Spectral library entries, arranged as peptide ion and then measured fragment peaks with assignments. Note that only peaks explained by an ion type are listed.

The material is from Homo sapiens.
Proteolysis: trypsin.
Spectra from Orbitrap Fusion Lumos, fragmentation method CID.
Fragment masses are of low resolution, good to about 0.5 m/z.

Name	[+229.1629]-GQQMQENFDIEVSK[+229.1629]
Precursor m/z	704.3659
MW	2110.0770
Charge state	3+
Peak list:
376.4[54] = y1|377.3[5] = y1 iso1
415.3[2] = b2|463.4[76] = y2
464.3[4] = y2 iso1|523.4[4] = b7++
543.4[4] = b3|562.5[32] = y3
563.4[2] = y3 iso1|597.0[29] = b8++
654.4[25] = b9++|691.5[28] = y4
692.6[14] = y4 iso1|766.8[10] = b11-H2O++ or b11-NH3++
775.5[77] = b11++|802.5[9] = b5
804.6[5] = y5|816.1[5] = b12-H2O++
825.1[97] = b12++|859.7[13] = b13-H2O++
868.5[100] = b13++|919.6[6] = y6
931.5[8] = b6|1045.6[5] = b7
1192.7[8] = b8|1307.7[10] = b9
1420.8[5] = b10
ID confidence: very high

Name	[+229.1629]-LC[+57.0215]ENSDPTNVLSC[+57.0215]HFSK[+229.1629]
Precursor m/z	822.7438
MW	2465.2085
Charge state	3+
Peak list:
376.3[8] = y1|445.4[3] = y2-H2O
454.3[3] = y5++|463.3[24] = y2
554.4[7] = y7++|603.9[4] = y8++
610.4[37] = y3|621.8[6] = b9-H2O++
632.4[6] = b3|660.9[5] = y9++
680.4[40] = b10++|737.1[3] = b11++
746.5[5] = b4|747.5[22] = y4
751.1[15] = y11-H2O++|760.0[79] = y11++
805.5[3] = a5|833.5[4] = b5
907.5[18] = y5|918.0[5] = y14++
929.0[14] = b14++|948.5[100] = b6
949.7[5] = b6 iso1|994.5[30] = y6
1002.6[20] = b15++|1046.2[7] = b16++
1062.7[6] = y16++|1107.7[20] = y7
1146.6[11] = b8|1260.7[9] = b9
1359.7[9] = b10|1472.8[9] = b11
1719.9[5] = b13
ID confidence: very high

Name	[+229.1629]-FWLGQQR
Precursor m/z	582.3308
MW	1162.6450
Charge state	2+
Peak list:
175.1[9] = y1|286.2[12] = y2-NH3
349.3[21] = a1|377.3[55] = b1
471.3[10] = y4-NH3|488.3[38] = y4
535.4[18] = a2|563.4[58] = b2
564.4[17] = b2 iso1|573.4[70] = prec-H2O++
601.4[30] = y5|648.6[9] = a3
676.5[100] = b3|733.5[35] = b4
787.5[96] = y6|833.6[11] = a5
861.6[60] = b5|989.6[40] = b6
ID confidence: very high

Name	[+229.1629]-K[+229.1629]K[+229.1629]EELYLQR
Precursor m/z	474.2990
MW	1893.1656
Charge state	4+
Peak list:
175.2[5] = y1|401.8[23] = b4+++
416.3[3] = y3|439.4[13] = b5+++
493.8[26] = b6+++|531.5[18] = b7+++
537.2[10] = b3++|574.2[31] = b8+++
579.8[100] = y4|602.0[3] = b4++
654.6[3] = y8++|658.5[4] = b5++
692.6[6] = y5|740.2[10] = b6++
796.7[6] = b7++|821.5[3] = y6
950.6[1] = y7
ID confidence: very high

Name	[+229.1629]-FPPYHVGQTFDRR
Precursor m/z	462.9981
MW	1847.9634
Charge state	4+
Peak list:
175.1[9] = y1|331.2[10] = y2
372.7[48] = y9+++|436.3[43] = b5++
440.3[61] = y7++|474.3[11] = b2
485.9[9] = b6++|490.0[100] = y8++
491.9[15] = y12+++|558.3[43] = y9++
640.1[10] = y10++|688.6[8] = y11++
734.5[36] = b4|760.1[16] = b11++
ID confidence: very high